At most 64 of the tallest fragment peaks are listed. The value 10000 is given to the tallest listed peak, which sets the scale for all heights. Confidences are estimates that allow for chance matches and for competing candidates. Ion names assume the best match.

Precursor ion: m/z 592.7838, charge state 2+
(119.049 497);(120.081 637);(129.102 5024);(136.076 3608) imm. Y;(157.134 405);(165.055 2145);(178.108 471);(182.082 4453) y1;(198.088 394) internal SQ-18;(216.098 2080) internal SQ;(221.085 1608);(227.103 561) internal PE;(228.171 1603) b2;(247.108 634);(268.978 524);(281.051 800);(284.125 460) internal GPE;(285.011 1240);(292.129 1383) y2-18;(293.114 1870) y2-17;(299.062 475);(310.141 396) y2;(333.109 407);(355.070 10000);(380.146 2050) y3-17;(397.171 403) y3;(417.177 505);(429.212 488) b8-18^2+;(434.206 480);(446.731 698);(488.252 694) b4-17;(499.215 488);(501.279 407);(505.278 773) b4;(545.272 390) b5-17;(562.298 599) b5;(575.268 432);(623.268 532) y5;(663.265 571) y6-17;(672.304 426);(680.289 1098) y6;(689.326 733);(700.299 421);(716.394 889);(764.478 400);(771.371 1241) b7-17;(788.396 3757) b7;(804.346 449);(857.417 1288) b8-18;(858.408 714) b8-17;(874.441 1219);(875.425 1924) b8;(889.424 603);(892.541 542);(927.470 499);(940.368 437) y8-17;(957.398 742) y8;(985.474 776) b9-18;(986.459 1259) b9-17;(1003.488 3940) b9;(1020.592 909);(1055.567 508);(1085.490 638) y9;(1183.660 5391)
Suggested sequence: VKYNGPESQY
Probability correct: 99%
Alternatives: nothing close
Elemental formula: C53H77N13O18; Bond coverage: 7 of 9; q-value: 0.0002

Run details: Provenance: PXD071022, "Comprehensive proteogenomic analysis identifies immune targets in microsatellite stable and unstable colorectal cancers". Organism(s): Homo sapiens. Conditions of this sample: material: primary tumor tissue (colon); clinical group: colorectal adenocarcinoma; extract: HLA class I peptides (W6/32 immunoprecipitation). Which protease was used? None; the peptides were measured undigested. The peptides were measured on Orbitrap Ascend.